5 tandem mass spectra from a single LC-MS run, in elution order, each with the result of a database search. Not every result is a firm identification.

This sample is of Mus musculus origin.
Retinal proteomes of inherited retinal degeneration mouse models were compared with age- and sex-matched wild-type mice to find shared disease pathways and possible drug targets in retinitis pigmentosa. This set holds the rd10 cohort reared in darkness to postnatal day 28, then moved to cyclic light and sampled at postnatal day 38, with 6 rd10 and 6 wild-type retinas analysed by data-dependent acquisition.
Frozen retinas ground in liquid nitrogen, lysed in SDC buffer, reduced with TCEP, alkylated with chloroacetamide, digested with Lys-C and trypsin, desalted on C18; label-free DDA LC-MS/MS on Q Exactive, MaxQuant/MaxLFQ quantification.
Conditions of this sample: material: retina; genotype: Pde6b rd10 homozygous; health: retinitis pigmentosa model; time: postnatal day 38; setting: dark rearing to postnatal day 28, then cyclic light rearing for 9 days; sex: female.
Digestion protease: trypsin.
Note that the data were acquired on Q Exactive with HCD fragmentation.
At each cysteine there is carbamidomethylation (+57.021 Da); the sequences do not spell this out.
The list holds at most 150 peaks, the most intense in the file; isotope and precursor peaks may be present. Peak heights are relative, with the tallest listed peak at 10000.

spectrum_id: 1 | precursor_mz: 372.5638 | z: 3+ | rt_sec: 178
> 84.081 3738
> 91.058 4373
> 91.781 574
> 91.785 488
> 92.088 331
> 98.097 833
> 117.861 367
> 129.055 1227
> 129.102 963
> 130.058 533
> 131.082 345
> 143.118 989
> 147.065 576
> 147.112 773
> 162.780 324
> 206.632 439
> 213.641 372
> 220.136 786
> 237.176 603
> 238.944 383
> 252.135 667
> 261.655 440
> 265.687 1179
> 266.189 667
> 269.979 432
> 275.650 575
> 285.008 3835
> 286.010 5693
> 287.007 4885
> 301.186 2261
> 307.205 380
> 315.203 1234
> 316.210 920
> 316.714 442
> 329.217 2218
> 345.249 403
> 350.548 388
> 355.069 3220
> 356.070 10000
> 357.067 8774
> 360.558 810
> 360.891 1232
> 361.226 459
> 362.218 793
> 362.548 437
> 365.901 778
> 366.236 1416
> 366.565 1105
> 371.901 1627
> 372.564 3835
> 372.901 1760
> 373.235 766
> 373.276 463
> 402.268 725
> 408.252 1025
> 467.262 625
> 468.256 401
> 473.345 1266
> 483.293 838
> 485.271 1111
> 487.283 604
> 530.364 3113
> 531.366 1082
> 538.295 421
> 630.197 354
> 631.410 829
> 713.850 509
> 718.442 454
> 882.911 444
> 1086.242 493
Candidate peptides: unassigned

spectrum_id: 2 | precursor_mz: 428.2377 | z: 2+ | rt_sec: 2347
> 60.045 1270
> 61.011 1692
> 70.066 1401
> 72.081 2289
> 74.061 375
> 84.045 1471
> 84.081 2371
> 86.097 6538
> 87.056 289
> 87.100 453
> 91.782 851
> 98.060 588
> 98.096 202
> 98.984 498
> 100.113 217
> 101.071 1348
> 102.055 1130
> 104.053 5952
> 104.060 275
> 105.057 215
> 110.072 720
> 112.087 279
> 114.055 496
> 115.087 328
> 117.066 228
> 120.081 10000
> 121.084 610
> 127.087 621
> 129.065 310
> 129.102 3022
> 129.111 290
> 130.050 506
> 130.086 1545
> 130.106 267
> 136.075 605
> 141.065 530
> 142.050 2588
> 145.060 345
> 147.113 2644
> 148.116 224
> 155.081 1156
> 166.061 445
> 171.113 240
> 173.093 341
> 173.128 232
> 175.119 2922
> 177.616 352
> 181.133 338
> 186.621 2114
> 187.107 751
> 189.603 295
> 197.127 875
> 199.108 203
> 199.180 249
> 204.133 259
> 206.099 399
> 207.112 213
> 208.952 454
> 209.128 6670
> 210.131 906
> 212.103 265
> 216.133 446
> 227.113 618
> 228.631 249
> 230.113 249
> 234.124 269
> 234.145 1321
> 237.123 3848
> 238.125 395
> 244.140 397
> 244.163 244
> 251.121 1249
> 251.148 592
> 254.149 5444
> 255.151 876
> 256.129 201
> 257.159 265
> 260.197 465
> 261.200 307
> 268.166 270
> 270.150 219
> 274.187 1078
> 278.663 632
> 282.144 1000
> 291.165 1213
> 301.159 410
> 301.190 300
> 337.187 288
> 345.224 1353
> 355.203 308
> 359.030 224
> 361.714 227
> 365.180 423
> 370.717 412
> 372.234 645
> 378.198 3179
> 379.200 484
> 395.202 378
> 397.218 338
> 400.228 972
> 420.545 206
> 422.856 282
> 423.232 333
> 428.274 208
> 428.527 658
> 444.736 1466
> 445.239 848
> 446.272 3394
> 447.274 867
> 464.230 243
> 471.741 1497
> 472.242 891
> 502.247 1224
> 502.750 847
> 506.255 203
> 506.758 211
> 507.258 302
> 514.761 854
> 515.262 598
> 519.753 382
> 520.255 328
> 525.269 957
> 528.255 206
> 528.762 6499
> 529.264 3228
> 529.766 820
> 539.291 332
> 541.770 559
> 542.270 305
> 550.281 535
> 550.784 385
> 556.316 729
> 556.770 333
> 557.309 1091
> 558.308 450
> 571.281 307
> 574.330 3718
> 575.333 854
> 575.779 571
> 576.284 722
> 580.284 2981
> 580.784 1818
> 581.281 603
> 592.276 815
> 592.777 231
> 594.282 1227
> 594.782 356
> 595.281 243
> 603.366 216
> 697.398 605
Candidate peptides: no peptide assigned
Part of the spectrum fits: SRGVEAARDNMFSGSK (4+, m/z 428.71): 147.113 y(1); 234.145 y(2); 244.140 b(2); 291.165 y(3); 301.159 b(3); 378.198 y(4); 400.228 b(4); 525.269 y(5)

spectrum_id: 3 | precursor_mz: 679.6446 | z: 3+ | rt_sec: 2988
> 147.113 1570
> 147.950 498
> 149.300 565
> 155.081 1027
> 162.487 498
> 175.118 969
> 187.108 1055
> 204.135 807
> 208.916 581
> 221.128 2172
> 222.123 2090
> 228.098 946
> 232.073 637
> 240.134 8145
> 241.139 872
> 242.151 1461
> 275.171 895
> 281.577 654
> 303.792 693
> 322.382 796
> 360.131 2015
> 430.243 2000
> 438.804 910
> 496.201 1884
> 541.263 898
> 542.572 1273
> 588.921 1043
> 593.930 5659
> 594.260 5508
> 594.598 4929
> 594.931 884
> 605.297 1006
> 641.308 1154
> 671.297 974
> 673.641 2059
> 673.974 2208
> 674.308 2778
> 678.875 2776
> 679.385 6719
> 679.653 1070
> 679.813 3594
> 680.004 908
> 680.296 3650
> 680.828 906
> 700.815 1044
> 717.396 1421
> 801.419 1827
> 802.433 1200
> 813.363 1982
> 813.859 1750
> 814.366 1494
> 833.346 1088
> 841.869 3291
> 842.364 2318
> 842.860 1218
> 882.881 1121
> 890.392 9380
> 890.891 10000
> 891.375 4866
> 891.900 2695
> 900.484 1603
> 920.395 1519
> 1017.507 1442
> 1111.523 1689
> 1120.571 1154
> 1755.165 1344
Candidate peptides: {"EKPGPEDNLHDQCSPWK": 0.90}
Modified residues: only the fixed ones
Theoretical neutral mass: 2035.9058 Da
Intensity explained: 52%
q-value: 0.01
Assigned peaks: 890.891 y(15)^2+ 13C; 890.392 y(15)^2+; 240.134 b(2)-H2O; 593.930 y(15)^3+; 594.260 y(15)^3+ 13C; 594.598 y(15)^3+ 13C2; 841.869 y(14)^2+; 674.308 p-H2O^3+ 13C2; 842.364 y(14)^2+ 13C; 673.974 p-H2O^3+ 13C; 673.641 p-H2O^3+; 430.243 y(3); 813.363 y(13)^2+; 496.201 int(PGPED); 813.859 y(13)^2+ 13C; 147.113 y(1); 920.395 y(7); 814.366 y(13)^2+ 13C2; 842.860 y(14)^2+ 13C2; 833.346 y(14)-NH3^2+; 594.931 y(15)^3+ 13C3; 241.139 b(2)-H2O 13C

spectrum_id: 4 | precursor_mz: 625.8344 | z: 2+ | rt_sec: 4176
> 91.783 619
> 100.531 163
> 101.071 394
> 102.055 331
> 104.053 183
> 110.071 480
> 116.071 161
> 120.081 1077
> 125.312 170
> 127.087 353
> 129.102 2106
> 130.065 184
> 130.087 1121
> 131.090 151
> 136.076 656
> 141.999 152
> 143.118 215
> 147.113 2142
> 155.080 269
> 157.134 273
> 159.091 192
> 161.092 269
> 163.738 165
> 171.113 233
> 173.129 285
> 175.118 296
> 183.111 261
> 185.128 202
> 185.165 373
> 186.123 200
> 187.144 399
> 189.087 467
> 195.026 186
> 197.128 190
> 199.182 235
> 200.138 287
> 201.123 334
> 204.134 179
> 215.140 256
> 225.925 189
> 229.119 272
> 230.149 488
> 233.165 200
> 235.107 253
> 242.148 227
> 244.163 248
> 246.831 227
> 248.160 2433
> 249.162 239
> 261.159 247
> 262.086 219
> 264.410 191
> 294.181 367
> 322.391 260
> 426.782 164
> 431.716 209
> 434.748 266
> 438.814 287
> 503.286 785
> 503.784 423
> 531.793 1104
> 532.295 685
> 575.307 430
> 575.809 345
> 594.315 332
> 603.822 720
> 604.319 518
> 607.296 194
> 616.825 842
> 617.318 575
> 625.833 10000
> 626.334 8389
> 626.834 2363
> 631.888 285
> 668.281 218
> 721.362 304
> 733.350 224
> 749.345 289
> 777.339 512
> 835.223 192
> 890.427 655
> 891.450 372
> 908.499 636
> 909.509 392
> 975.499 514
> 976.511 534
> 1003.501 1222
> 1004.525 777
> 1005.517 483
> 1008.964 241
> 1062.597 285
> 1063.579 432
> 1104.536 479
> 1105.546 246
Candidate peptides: none found

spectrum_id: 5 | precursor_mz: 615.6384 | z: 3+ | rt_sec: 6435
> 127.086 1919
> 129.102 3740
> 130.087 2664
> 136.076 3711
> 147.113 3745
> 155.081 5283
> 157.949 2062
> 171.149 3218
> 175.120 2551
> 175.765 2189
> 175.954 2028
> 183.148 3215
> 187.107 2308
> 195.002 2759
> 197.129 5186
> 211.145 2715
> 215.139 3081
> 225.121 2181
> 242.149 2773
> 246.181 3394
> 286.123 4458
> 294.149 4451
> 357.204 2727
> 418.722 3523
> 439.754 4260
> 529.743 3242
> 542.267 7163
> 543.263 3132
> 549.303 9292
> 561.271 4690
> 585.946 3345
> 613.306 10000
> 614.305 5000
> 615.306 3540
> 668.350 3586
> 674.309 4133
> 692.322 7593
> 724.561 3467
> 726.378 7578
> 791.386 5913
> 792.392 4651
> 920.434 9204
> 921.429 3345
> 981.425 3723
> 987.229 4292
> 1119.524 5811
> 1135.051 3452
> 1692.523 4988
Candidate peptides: {"EFRQMVEAQLATFM(+15.99)K": 0.99}
Modified residues: oxidation on M14
Theoretical neutral mass: 1843.8961 Da
Intensity explained: 54%
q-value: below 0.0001
Assigned peaks: 613.306 y(5); 549.303 y(5)-CH4SO; 920.434 b(7); 692.322 b(5); 726.378 y(6); 542.267 y(4); 791.386 b(6); 1119.524 b(9); 614.305 y(5) 13C; 561.271 b(4); 792.392 b(6) 13C; 294.149 y(2); 674.309 b(5)-H2O; 147.113 y(1); 129.102 y(1)-H2O; 615.306 y(5) 13C2; 418.722 y(7)-H2O^2+; 543.263 b(4)-H2O; 242.149 int(QL); 130.087 y(1)-NH3